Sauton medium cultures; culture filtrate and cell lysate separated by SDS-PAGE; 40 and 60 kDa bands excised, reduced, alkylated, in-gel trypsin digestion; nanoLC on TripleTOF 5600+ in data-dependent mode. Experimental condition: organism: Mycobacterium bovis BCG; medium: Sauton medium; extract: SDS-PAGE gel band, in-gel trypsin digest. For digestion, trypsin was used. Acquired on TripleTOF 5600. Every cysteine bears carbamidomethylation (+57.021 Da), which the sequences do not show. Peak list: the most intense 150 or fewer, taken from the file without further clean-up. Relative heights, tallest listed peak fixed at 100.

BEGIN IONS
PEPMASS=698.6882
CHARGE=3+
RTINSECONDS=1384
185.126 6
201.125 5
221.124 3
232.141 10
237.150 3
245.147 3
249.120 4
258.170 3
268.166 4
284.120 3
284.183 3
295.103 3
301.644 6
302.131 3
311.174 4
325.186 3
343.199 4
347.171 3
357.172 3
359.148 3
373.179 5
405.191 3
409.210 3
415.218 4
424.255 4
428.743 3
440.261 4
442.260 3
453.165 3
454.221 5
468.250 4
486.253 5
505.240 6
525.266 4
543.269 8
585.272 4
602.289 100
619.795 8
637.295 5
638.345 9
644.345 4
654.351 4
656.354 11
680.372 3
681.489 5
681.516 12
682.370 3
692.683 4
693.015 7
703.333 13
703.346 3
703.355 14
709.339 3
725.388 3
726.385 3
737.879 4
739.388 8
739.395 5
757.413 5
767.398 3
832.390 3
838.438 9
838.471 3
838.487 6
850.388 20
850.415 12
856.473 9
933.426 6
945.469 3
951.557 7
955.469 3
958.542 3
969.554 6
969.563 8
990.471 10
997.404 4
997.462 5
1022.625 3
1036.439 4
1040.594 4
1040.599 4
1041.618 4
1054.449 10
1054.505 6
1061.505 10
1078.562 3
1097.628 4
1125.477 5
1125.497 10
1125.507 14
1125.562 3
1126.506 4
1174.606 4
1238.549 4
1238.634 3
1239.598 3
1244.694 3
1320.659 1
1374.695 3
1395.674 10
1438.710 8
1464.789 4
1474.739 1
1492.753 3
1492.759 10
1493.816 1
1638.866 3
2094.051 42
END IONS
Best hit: IATEAGITVIAGM[Oxidation]FTPTGDGR - 99%
Modified residues: oxidation on M13
Formula: C90H148N24O31S
Precursor error: -1.7 ppm
Explained intensity: 57%
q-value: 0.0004
Fragment annotation:
232.141: y2
347.171: y3
505.240: y5
602.289: y6
301.644: y6^2
703.333: y7
850.415: y8
1054.449: y10
1125.497: y11
619.795: y12^2
1438.710: y14
955.469: y19^2
185.126: b2
415.218: b4
486.253: b5
543.269: b6
656.354: b7
757.413: b8
856.473: b9
969.563: b10
1040.599: b11
1097.628: b12
1492.759: b15
585.272: y6-17
832.390: y8-18
1036.439: y10-18
1061.505: y11-64
1374.695: y14-64
767.398: y15-18^2
268.166: b3-18
468.250: b5-18
525.266: b6-18
638.345: b7-18
739.395: b8-18
838.471: b9-18
951.557: b10-18
1474.739: b15-18
692.683: parent-18^3
693.015: parent-17^3
2094.051: parent
201.125: int. TV
343.199: int. AGIT
1126.506: y11 iso1